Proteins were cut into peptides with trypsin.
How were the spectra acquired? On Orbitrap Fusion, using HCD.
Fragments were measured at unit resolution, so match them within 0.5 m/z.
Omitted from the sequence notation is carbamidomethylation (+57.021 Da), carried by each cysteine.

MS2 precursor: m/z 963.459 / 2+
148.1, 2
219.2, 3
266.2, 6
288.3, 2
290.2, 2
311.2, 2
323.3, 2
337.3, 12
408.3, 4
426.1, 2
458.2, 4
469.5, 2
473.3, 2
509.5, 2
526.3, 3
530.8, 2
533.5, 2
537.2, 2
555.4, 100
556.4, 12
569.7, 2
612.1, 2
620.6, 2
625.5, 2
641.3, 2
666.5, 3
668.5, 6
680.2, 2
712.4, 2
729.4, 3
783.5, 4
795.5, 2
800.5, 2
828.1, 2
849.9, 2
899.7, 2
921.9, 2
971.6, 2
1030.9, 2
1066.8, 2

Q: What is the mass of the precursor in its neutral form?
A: First m/z − 1.00728, then × 2: 1924.903 Da.

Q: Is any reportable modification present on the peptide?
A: No reportable modification.

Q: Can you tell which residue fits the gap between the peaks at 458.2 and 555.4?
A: Observed difference: 97.2. Matching residue: proline (P). Residue mass: 97.1.

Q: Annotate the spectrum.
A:
148.1	y1
219.2	y2
290.2	y3
458.2	y5
555.4	y6
668.5	y7
473.3	b5
729.4	b8
526.3	b6-H2O
641.3	b7-NH3
712.4	b8-NH3
783.5	b9-NH3
556.4	y6 iso1

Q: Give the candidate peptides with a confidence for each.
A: SAENAANAAELSELPPAAAE [very high]

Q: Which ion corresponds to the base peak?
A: The signal at m/z 555.4 is annotated y6: the last 6 residues (PPAAAE), charge 1+.

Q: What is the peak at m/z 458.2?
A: m/z 458.2 corresponds to y5, i.e. the last 5 residues (PAAAE), charge 1+.